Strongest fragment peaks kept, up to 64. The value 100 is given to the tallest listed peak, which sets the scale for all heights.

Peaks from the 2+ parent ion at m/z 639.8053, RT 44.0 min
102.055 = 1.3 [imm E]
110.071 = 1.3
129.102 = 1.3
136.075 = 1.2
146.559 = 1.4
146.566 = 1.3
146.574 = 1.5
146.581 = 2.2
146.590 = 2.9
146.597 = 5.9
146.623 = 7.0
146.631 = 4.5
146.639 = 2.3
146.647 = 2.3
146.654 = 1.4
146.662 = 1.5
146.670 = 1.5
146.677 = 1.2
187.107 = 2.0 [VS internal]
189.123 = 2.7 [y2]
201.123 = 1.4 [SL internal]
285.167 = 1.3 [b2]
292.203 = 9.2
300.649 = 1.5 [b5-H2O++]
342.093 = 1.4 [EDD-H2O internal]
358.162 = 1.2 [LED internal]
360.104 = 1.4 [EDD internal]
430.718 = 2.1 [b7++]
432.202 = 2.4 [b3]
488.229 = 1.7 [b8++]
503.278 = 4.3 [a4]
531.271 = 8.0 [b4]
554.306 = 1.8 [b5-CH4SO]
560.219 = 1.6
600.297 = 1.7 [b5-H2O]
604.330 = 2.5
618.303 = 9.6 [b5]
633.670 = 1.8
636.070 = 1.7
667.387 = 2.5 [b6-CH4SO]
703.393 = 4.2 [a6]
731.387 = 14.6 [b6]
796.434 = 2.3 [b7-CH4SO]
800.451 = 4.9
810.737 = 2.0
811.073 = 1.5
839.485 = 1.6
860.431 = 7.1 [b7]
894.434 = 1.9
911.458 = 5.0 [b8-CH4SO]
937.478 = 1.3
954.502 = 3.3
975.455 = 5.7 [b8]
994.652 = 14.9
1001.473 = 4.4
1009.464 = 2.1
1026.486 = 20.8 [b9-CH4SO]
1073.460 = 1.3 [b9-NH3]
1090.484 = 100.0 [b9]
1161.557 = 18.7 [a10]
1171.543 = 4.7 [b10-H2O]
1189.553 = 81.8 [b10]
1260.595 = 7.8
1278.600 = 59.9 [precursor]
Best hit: RQM(ox)VSLEDDVA [very high]
Formula: C51H87N15O21S; Error: +3.0 ppm; Backbone bonds with an ion: 9 of 10; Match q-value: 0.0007; Protein match: Low-density lipoprotein receptor (LDLR, P01130); Taxon: Homo sapiens; Neutral mass: 1277.596 Da; Order not fixed by the main ion series: R1-Q2

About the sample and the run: Taxonomy: Homo sapiens. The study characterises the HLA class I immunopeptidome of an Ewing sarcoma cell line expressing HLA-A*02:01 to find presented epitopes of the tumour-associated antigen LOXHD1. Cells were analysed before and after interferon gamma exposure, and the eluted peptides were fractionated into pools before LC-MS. Sample details: run type: fraction series; strain: SK-N-MC expressing HLA-A*02:01; material: cells; health: Ewing sarcoma; treatment: untreated; extract: HLA class I peptides (bb7.2 immunoprecipitation); fraction: 8. Which protease was used? None; the peptides were measured undigested. Instrument = Orbitrap Fusion.